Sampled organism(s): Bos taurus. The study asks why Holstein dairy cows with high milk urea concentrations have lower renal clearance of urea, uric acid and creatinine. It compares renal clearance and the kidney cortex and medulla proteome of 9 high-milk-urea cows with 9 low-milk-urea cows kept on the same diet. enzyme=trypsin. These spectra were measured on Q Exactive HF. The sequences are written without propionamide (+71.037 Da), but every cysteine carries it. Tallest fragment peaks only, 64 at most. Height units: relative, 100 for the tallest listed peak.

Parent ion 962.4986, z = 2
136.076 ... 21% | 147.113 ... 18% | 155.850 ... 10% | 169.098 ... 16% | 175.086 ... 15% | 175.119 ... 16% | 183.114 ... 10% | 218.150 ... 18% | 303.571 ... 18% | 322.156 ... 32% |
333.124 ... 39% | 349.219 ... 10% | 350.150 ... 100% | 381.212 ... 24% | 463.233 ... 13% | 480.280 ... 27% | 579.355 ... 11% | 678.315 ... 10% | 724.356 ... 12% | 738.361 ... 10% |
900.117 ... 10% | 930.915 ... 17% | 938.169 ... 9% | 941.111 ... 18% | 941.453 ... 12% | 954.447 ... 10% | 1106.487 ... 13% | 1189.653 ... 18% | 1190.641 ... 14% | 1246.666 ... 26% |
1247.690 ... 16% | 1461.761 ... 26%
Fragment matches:
136.076  Y immonium
147.113  y1+
218.150  y2+
322.156  a2+
350.150  b2+
381.212  y3+
463.233  b3+
480.280  y4+
579.355  y5+
678.315  b5+
1189.653  y11+
1246.666  y12+
1461.761  y14+
Best candidate: FW[Oxidation]ITNGPDADVLVVYAK, probability 75%